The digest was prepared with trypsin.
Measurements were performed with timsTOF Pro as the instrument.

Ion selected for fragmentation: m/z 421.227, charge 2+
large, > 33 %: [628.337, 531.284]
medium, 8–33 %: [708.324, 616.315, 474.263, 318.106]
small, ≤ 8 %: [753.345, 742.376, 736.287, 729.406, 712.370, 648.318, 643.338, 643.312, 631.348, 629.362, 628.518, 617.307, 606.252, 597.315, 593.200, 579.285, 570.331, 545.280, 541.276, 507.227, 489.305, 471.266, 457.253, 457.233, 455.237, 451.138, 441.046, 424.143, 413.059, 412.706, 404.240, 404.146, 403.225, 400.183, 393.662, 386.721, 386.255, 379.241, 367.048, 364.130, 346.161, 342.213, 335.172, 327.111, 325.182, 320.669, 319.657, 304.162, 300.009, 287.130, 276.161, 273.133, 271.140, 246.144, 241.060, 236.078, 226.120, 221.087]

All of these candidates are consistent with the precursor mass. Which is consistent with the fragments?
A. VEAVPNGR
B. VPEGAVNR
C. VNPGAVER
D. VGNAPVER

Which one? C, VNPGAVER. Matched fragment ions of the b and y series: 1 for A, 1 for B, 6 for C and 4 for D.

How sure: 99%
What each peak is: {"y2-NH3": 287.130, "y2": 304.162, "internal-PGAV": 325.182, "y3": 403.225, "y4-NH3": 457.233, "y4": 474.263, "y5": 531.284, "y6": 628.337, "y7": 742.376}